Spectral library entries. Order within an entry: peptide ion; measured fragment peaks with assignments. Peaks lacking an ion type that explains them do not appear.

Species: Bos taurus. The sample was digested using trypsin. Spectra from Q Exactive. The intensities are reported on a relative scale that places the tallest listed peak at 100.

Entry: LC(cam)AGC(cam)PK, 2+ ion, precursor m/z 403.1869
70.065 10% Imm-P
86.097 100% Imm-L/I
129.102 5% y1-H2O+
133.042 10% Imm-C(cam)
226.154 10% y2-H2O+
244.165 42% y2+
461.216 14% y4+
532.254 29% y5+
692.283 15% y6+
Probability correct: 99%

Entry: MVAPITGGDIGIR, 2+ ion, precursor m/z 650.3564
104.053 10% Imm-M
141.102 7% internal AP-CO
158.092 3% y1-NH3+
169.097 13% internal AP
175.118 11% y1+
183.149 50% internal PI-CO
203.120 57% a2+
211.143 17% internal PI
215.138 1% internal IT
231.115 38% b2+
282.180 3% internal API
284.141 2% b3-H2O+
294.180 3% internal PIT-H2O
302.152 8% b3+
312.191 6% internal PIT
331.123 2% internal TGGD
345.223 4% y3+
458.306 35% y4+
490.778 6% y10-H2O++
499.783 11% y10++
535.305 2% y11++
541.260 3% internal PITGGD
573.330 2% y5+
630.356 5% y6+
687.376 32% y7+
770.415 2% y8-H2O+
771.399 2% y8-NH3+
788.423 100% y8+
901.506 23% y9+
998.559 57% y10+
1069.595 18% y11+
Probability correct: 99%

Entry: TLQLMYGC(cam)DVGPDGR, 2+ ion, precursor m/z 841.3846
187.144 58% a2+
214.154 23% internal LQ-CO
215.138 35% b2+
232.140 83% y2+
242.149 21% internal LQ
343.196 55% b3+
456.282 23% b4+
501.241 57% y5+
600.308 80% y6+
715.335 23% y7+
932.385 98% y9+
1095.446 100% y10+
1226.489 65% y11+
1339.573 40% y12+
Probability correct: 99%